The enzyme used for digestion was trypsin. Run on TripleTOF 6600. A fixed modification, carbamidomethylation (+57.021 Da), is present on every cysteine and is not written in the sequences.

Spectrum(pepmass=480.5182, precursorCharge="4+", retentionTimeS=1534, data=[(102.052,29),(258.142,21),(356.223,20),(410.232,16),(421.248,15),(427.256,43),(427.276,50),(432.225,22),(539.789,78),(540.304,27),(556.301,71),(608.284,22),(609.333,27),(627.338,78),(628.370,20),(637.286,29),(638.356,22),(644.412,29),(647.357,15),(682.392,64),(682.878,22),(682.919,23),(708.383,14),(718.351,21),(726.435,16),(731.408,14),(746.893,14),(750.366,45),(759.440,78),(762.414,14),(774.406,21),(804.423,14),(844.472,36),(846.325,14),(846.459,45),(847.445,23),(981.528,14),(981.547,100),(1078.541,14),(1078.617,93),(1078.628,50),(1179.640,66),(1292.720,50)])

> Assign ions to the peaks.
731.408	y6
844.472	y7 +I
981.528	y8 +H
1078.617	y9 +P
539.789	y9^2+
1179.640	y10 +T
1292.720	y11 +L
682.392	y12^2+ +A
746.893	y13^2+ +E
356.223	b3 +KLN
427.276	b4 +A
556.301	b5 +E
627.338	b6 +A
421.248	b8^2+ +LT
258.142	y2-NH3
638.356	y11-NH3^2+
410.232	b4-NH3
609.333	b6-H2O
708.383	b13-NH3^2+
102.052	imm E

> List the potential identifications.
KLNAEALTPHIDELVQK
Estimated probability: 99%

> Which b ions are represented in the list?
b3, b4, b5, b6 and b8.

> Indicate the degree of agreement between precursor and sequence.
-4.5 ppm, based on a calculated m/z of 480.5204.

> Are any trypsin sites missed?
Cleavage did not occur after K1; the total is 1.